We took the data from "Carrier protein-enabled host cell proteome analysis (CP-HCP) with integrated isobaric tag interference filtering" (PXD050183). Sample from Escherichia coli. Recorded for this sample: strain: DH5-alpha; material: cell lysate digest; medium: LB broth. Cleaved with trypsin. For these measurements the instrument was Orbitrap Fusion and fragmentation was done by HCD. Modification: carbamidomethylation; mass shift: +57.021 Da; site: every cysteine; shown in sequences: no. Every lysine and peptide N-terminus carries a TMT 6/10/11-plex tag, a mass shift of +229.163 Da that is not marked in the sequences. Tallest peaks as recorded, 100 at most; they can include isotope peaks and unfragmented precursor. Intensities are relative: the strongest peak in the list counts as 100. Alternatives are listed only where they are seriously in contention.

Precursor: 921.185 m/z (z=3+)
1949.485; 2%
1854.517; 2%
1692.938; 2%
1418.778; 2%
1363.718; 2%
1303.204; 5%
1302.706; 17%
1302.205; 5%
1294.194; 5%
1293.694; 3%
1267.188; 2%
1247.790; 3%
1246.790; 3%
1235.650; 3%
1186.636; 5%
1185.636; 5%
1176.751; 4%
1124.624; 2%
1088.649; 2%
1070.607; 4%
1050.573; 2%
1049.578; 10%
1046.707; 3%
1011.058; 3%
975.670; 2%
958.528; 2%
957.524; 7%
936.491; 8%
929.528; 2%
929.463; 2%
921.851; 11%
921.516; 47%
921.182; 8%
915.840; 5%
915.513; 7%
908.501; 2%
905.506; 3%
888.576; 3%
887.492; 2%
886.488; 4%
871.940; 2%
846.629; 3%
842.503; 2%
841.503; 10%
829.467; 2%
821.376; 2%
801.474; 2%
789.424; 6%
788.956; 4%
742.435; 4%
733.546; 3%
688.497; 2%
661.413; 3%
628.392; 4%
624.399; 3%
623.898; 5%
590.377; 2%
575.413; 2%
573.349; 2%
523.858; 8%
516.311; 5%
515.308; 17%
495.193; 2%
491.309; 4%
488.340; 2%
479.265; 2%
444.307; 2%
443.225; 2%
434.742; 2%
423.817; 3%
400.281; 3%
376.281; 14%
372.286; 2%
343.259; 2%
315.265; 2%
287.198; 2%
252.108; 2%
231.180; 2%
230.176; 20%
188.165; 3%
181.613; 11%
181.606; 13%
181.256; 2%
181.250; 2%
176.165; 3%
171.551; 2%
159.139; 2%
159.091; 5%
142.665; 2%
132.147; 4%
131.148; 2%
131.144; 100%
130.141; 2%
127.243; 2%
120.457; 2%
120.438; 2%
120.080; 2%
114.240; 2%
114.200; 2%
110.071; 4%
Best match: GLDINSGALDSNEAEAEIKK (0.99)
Modifications: only the fixed ones; Calculated monoisotopic mass: 2760.5114 Da; Intensity explained: 48%; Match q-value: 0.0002; Protein match: Uncharacterized HTH-type transcriptional regulator YdjF (ydjF, P77721); Taxon: Escherichia coli; Order not shown by the fragments: S11-E13, A14-E15
Peak assignments: reporter 130.141, reporter 131.144, reporter 131.148, reporter+i 132.147, b1 287.198, a2 372.286, y1 376.281, b2 400.281, y3²⁺ 423.817, y4²⁺ 488.340, b3 515.308, b3+i 516.311, y5²⁺ 523.858, y7²⁺ 623.898, y7²⁺+i 624.399, b4 628.392, y2 733.546, b5 742.435, y10²⁺ 788.956, a6 801.474, b6 829.467, y3 846.629, b7 886.488, b7+i 887.492, prec-NH3³⁺ 915.513, prec-NH3³⁺+i 915.840, prec³⁺ 921.182, y13-H2O²⁺ 929.528, b8 957.524, b8+i 958.528, y4 975.670, y5 1046.707, b9 1070.607, b10 1185.636, b10+i 1186.636, y7 1246.790, y7+i 1247.790
Probably mixed in: ITESEFLWQHNQDPM[Oxidation]AVDK [z=3] - b2 444.307, y2 491.309, b3 573.349, y3 590.377, y4 661.413, b5 789.424, y6 905.506, b6 936.491, b7 1049.578, b9 1363.718